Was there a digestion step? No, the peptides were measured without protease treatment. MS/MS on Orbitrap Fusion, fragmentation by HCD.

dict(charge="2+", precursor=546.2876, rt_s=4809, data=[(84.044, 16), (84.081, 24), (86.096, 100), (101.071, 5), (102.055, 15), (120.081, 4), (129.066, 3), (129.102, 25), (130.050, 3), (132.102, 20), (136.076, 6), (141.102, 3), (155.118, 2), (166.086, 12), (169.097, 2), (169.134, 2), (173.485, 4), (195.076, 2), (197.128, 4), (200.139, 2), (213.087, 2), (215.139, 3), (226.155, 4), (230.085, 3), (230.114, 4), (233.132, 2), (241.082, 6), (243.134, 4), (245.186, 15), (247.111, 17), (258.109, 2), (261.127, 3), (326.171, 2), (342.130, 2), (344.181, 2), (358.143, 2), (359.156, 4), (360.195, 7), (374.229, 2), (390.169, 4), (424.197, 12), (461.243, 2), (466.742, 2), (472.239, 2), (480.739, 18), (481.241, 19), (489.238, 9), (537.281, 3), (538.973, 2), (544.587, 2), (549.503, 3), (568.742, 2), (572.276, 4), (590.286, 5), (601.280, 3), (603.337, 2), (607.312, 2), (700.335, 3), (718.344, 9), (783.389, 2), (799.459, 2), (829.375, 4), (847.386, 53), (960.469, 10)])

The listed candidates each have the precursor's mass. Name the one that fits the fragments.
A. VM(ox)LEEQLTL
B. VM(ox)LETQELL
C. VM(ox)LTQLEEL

B, i.e. VM(ox)LETQELL. b and y ions that find a matching peak: 6 for A, 11 for B and 5 for C.

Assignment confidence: confident
Annotated peaks:
imm(E-H2O)	84.044
imm(L/I)	86.096
imm(Q)	101.071
imm(E)	102.055
y1	132.102
int. LE-CO	215.139
int. TQ	230.114
int. M(ox)L-CO	233.132
int. LE	243.134
y2	245.186
b2	247.111
int. QE	258.109
int. M(ox)L	261.127
int. LET-H2O	326.171
int. LET	344.181
int. ETQ	359.156
b3	360.195
y3	374.229
int. M(ox)LE	390.169
a4	461.243
int. LETQ	472.239
b4	489.238
prec-H2O++	537.281
b5-H2O	572.276
b5	590.286
y5	603.337
b6-H2O	700.335
b6	718.344
b7-CH4SO	783.389
b7-H2O	829.375
b7	847.386
b8	960.469